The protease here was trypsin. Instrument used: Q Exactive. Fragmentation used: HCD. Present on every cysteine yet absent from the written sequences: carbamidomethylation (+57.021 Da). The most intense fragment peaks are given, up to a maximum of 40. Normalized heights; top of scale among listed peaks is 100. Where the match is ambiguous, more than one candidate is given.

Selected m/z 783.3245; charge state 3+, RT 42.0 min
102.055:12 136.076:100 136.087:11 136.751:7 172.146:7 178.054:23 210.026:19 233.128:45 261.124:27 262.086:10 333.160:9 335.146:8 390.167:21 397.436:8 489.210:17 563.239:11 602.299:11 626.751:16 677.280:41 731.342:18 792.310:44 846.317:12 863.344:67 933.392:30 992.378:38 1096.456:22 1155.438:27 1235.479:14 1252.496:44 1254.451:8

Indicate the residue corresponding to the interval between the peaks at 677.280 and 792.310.
gap=115.030; residue=aspartate (D); residue mass=115.027

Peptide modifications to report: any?
Affirmative: oxidation on M1.

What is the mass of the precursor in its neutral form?
The expression (m/z − 1.00728) × 3 evaluates to 2346.952 Da.

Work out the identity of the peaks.
335.146 [y2 +CR] | 563.239 [y4 +NN] | 677.280 [y5 +N] | 792.310 [y6 +D] | 863.344 [y7 +A] | 992.378 [y8 +E] | 1155.438 [y9 +Y] | 1252.496 [y10 +P] | 626.751 [y10²⁺] | 262.086 [b3 +M[Oxidation]GG] | 489.210 [b5 +VQ] | 602.299 [b6 +L] | 731.342 [b7 +E] | 933.392 [b9 +SD] | 1096.456 [b10 +Y] | 846.317 [y7-NH3] | 1235.479 [y10-NH3] | 233.128 [internal YP-CO] | 261.124 [internal YP] | 390.167 [internal PYE] | 102.055 [imm. E] | 136.076 [imm. Y]

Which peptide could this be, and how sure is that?
1) M[Oxidation]GGVQLESDYPYEADNNNCR (prob. 0.99)

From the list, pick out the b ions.
b3, b5, b6, b7, b9 and b10.

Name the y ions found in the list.
y2, y4, y5, y6, y7, y8, y9 and y10.